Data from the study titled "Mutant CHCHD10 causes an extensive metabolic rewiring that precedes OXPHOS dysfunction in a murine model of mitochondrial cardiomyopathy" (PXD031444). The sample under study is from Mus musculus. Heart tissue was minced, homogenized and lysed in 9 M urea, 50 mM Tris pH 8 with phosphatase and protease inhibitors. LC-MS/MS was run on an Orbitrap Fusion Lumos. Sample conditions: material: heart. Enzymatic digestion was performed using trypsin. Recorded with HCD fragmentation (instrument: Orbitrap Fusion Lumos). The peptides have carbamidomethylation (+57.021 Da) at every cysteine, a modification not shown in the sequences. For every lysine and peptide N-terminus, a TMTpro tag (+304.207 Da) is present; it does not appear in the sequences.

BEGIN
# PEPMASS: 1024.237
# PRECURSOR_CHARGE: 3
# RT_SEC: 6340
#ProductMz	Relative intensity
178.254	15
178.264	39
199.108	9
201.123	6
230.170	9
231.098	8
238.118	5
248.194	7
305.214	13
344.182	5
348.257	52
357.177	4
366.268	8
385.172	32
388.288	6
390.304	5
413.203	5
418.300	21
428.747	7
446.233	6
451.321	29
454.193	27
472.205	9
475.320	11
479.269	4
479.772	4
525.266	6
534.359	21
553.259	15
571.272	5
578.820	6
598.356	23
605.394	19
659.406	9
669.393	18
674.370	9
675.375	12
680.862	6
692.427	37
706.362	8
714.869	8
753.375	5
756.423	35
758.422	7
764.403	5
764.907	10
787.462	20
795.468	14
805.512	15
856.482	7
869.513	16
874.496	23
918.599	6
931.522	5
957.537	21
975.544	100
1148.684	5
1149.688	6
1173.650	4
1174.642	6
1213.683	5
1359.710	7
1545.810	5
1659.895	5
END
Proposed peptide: LGPSQSTPTGESVISITELISAM(ox)K
Match confidence: near certain, 99%
Chemical formula: C121[13C]14H230N28[15N]4O45S
Theoretical neutral mass: 3069.6765 Da
Matched intensity: 62%
Backbone bonds with an ion: 14 of 23
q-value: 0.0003
Source protein: Mitochondrial proton/calcium exchanger protein (Letm1, Q9Z2I0)
Protein positions: 634-657
Order not fixed by the main ion series: P3-S4, P8-T9, G10-E11, S12-V13, I14-L19
Interpreted peaks: TP internal at 199.108, IS internal at 201.123, TE internal at 231.098, tag ion at 305.214, ITE internal at 344.182, TPTG internal at 357.177, PTGE internal at 385.172, a1 at 390.304, b1 at 418.300, y1 at 451.321, PTGES internal at 472.205, b2 at 475.320, y2-CH4SO at 534.359, PTGESV internal at 571.272, y2 at 598.356, y3-CH4SO at 605.394, b4 at 659.406, y3 at 669.393, y4-CH4SO at 692.427, y4 at 756.423, b5 at 787.462, y5-CH4SO at 805.512, y5 at 869.513, b6 at 874.496, y6-CH4SO at 918.599, b7-H2O at 957.537, b7 at 975.544, y8-CH4SO at 1148.684, y8-CH4SO iso1 at 1149.688, b9 at 1173.650, b11 at 1359.710, b13 at 1545.810